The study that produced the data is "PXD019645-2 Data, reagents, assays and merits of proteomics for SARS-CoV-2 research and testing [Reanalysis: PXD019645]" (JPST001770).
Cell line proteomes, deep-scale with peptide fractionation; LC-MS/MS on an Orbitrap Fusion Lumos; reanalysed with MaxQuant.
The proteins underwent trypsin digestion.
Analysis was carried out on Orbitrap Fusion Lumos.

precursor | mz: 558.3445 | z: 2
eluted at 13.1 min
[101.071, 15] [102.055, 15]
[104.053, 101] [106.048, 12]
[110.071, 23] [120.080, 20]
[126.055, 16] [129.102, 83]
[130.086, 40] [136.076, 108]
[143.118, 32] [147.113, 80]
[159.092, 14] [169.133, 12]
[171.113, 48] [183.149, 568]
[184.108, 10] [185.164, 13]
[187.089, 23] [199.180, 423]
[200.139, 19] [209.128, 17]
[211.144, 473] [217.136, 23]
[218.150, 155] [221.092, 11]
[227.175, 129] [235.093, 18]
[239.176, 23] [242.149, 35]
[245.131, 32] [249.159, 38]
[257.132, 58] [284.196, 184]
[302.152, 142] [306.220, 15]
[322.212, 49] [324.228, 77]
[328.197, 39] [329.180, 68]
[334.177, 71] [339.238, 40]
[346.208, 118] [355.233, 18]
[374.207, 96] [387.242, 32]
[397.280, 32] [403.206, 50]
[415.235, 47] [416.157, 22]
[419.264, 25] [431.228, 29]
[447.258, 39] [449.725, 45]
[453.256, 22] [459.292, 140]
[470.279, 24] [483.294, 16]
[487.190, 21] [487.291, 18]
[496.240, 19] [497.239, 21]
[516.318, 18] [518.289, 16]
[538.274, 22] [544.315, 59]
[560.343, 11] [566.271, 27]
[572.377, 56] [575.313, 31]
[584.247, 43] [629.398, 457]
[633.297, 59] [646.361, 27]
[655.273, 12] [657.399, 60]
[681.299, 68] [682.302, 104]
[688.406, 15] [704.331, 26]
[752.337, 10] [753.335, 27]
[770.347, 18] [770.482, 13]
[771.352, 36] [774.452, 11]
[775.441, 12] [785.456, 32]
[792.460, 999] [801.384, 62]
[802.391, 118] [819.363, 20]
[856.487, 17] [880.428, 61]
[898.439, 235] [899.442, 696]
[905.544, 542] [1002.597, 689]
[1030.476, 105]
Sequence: LPLYGLLQAK
Estimated confidence: firm, 99%
Mods: none; Calculated mass: 1114.6750 Da; Precursor mass error: -0.5 ppm; Explained intensity: 67%; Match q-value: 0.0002; Precursor neutral mass: 1114.674 Da; Order not shown by the fragments: none
Interpreted peaks: 101.071 is immonium Q; 129.102 is y1-H2O; 130.086 is y1-NH3; 136.076 is immonium Y; 143.118 is int. GL-CO; 147.113 is y1; 171.113 is int. GL; 183.149 is a2; 199.180 is int. LL-CO; 200.139 is y2-H2O; 211.144 is b2; 218.150 is y2; 221.092 is int. YG; 227.175 is int. LL; 242.149 is int. LQ; 284.196 is int. GLL; 306.220 is b3-H2O; 324.228 is b3; 328.197 is y3-H2O; 329.180 is y3-NH3; 334.177 is int. LYG; 346.208 is y3; 355.233 is int. LLQ; 374.207 is int. PLY; 431.228 is int. PLYG; 447.258 is int. LYGL; 459.292 is y4; 487.291 is b4; 516.318 is a5; 544.315 is b5; 572.377 is y5; 629.398 is y6; 657.399 is b6; 770.482 is b7; 775.441 is y7-NH3; 792.460 is y7; 905.544 is y8; 1002.597 is y9